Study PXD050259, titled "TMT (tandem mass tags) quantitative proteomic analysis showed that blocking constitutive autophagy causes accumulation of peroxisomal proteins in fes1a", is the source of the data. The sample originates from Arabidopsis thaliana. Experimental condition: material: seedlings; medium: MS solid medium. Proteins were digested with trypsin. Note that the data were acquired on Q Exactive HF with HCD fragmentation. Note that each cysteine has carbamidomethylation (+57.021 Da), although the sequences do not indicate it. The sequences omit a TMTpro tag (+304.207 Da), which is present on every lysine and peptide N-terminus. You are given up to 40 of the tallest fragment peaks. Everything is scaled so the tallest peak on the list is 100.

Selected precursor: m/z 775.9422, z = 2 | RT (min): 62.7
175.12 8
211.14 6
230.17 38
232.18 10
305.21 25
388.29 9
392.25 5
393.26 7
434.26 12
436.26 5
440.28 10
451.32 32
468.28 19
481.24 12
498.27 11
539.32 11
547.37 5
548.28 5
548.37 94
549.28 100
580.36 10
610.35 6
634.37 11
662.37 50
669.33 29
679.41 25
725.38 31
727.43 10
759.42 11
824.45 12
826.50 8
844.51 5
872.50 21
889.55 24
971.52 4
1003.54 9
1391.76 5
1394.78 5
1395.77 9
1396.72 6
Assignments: 305.21 intact tag | 440.28 a1+ | 451.32 y1+ | 468.28 b1+ | 498.27 y6-NH3++ | 539.32 b2+ | 580.36 y2+ | 610.35 b3+ | 725.38 b4+ | 727.43 y3+ | 824.45 b5+ | 826.50 y4+ | 971.52 b6+
Call: YAADVFEK
How sure: 0.99
Modifications: only the fixed ones | Elemental formula: C60[13C]14H113N11[15N]4O20 | Monoisotopic mass: 1549.8637 Da | Cleavages seen: 7 of 7 | Observed mass: 1549.870 Da | Order not shown by the fragments: none
Likely also present: EDIPIMPK (2+, m/z 775.96): 548.37 y2+ | 549.28 b2+ | 662.37 b3+ | 679.41 y3+ | 759.42 b4+ | 872.50 b5+ | 889.55 y5+ | 1003.54 b6+